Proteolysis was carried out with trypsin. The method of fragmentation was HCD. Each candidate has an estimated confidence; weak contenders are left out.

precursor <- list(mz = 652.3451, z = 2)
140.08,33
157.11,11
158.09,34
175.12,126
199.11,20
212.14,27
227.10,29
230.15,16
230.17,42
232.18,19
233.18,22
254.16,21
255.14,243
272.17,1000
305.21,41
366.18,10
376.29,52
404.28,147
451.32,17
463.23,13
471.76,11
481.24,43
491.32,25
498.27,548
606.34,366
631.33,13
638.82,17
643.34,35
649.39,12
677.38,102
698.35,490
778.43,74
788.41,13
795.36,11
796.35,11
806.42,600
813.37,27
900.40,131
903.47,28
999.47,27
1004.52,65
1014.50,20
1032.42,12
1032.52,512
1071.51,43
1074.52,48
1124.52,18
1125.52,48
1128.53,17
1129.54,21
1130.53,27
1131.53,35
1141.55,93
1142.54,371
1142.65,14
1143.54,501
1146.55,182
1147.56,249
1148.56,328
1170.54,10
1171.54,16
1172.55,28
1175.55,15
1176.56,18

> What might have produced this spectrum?
[TMTpro]-VSN[Deamidated]AEPEPR
ID confidence: very strong, 99%

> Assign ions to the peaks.
* 157.11 = y1-H2O
* 158.09 = y1-NH3
* 175.12 = y1
* 199.11 = internal EP-CO
* 227.10 = internal EP
* 254.16 = y2-H2O
* 255.14 = y2-NH3
* 272.17 = y2
* 305.21 = cleaved tag
* 376.29 = a1
* 404.28 = b1
* 481.24 = y4-NH3
* 491.32 = b2
* 498.27 = y4
* 606.34 = b3
* 643.34 = p-H2O 2+
* 649.39 = a4
* 677.38 = b4
* 698.35 = y6
* 778.43 = a5
* 788.41 = b5-H2O
* 795.36 = y7-H2O
* 796.35 = y7-NH3
* 806.42 = b5
* 813.37 = y7
* 900.40 = y8
* 903.47 = b6
* 1004.52 = a7
* 1014.50 = b7-H2O
* 1032.52 = b7

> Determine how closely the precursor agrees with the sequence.
Calc. m/z 652.3443, error +1.2 ppm.

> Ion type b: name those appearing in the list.
b1, b2, b3, b4, b5, b6 and b7.

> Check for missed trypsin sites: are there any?
No.

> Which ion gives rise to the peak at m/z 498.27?
That peak, m/z 498.27, is y4: the last 4 residues (PEPR), charge 1+.